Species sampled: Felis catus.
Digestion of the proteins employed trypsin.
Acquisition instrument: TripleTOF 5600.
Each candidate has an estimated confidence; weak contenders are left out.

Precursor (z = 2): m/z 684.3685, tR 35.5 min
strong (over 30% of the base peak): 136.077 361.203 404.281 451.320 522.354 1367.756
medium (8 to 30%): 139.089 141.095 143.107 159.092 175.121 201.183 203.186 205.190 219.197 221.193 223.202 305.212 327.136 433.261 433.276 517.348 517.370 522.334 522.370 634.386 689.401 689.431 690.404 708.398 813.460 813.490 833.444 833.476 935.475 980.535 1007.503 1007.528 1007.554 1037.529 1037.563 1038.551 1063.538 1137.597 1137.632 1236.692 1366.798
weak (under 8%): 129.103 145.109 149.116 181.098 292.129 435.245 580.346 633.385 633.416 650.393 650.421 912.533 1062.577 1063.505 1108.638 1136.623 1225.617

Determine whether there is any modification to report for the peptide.
Yes. Modification list: an iTRAQ 8-plex tag on the N-terminus.

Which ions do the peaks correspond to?
y1 175.12, y2 361.20, y7 935.48, b1 433.28, b2 580.35, b3 708.40, b6 1007.55, b3-H2O 690.40, precursor 1367.76, imm. W 159.09

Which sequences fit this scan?
  [iTRAQ8plex]-QFQLADWR: confident, 98%